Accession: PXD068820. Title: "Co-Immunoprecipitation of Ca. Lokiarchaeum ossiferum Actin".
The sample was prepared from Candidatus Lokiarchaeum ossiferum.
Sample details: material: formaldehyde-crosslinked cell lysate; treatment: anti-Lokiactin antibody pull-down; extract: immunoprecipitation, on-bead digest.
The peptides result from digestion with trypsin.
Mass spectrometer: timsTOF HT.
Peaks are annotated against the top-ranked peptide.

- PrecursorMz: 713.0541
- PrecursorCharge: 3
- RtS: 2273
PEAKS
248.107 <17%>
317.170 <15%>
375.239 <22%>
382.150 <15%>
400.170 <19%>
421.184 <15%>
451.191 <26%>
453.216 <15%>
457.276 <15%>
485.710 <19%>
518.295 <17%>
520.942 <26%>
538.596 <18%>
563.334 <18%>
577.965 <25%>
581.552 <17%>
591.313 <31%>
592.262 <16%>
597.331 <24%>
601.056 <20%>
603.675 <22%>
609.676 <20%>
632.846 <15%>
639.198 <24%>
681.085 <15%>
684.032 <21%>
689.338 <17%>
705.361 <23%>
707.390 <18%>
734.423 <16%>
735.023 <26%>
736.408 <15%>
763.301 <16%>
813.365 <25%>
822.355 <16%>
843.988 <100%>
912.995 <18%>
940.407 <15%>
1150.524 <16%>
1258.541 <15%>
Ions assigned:
mz,ion
632.846,y11 2+
843.988,y15 2+
451.191,b4
707.390,parent-NH3 3+
Rank 1: PSEHPVLLTEAPLNPRPNR, possible, 60%
Measured neutral mass: 2136.140 Da